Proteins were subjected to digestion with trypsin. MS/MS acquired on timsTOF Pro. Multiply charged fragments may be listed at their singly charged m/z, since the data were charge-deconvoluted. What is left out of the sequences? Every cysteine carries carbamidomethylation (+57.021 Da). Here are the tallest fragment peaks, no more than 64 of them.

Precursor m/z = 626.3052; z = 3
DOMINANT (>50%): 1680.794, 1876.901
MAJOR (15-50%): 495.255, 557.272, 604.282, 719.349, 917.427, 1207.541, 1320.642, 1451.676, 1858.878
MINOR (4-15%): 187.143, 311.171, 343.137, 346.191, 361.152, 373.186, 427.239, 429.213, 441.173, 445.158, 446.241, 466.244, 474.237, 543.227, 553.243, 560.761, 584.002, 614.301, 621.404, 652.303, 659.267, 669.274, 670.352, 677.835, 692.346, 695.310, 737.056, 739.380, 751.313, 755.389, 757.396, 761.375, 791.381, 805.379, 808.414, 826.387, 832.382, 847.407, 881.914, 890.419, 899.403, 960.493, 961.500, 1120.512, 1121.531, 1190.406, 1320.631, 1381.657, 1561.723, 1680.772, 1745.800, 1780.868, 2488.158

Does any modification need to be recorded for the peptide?
No, there is none to report.

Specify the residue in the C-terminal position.
Residue: leucine or isoleucine (L/I).

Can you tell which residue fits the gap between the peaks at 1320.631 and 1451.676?
The gap comes to 131.045. The residue that fits is methionine (M), residue mass 131.040.

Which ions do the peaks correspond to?
495.255 (y4), 719.349 (y6), 847.407 (y7), 960.493 (y8), 1120.512 (y9), 560.761 (y9++), 1207.541 (y10), 604.282 (y10++), 1320.631 (y11), 1451.676 (y12), 1680.794 (y14), 890.419 (y15++), 557.272 (b5), 670.352 (b6), 757.396 (b7), 917.427 (b8), 1745.800 (b15), 614.301 (y5-H2O), 652.303 (y11-NH3++), 1561.723 (y13-H2O), 832.382 (y14-NH3++), 881.914 (y15-NH3++), 739.380 (b7-H2O), 899.403 (b8-H2O), 1876.901 (precursor), 361.152 (int. TQM), 373.186 (int. QML), 474.237 (int. TQML)

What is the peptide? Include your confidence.
PVTQMLSCLQSHPEHI
Reliability: 0.99

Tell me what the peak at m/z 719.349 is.
Peak m/z 719.349 -> y6: the last 6 residues (SHPEHI), charge 1+.

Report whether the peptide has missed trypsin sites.
Count: 0.

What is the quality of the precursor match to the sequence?
Calculation gives m/z 626.3063, hence an error of -1.8 ppm.